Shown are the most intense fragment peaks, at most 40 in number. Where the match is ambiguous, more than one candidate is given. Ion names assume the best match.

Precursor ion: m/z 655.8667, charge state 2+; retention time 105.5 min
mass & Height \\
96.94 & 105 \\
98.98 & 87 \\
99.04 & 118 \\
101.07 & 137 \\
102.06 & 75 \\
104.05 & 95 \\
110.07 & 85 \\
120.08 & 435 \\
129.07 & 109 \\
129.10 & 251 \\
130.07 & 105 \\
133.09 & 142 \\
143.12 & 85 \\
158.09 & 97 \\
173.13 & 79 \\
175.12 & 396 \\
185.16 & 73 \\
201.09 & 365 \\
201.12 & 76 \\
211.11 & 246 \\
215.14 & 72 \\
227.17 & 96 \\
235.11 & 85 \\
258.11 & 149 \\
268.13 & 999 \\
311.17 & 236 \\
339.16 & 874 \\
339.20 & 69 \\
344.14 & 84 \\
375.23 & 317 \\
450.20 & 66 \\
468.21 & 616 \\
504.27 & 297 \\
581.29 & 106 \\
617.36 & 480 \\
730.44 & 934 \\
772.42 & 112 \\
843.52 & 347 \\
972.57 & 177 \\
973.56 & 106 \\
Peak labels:
  175.12 y1 +R
  375.23 y3 +SL
  504.27 y4 +E
  617.36 y5 +L
  730.44 y6 +L
  843.52 y7 +I
  972.57 y8 +E
  211.11 b2 +LN(-nh3)
  268.13 b3 +G
  339.16 b4 +A
  468.21 b5 +E
  581.29 b6 +I
  158.09 y1-NH3
  450.20 b5-H2O
  311.17 a4
  101.07 internal GA-CO
  129.07 internal GA
  173.13 internal SL-CO
  201.09 internal AE
  201.12 internal SL
  227.17 internal IL
  258.11 internal GAE
  102.06 immonium E
Peptide call: LN(-nh3)GAEILLESLR - likely, 75%
Measured neutral mass: 1309.719 Da

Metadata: The sample material stems from Nitrospira moscoviensis. Sample details: run type: fraction series; strain: M-1; genome: NZ_CP011801.1; material: cells; medium: NOB mineral salts medium with nitrite; setting: membrane bioreactor, steady state; extract: soluble protein fraction, high pH reversed-phase fractionated; fraction: high pH fraction 6. The digestion used trypsin. Spectrometer: Q Exactive.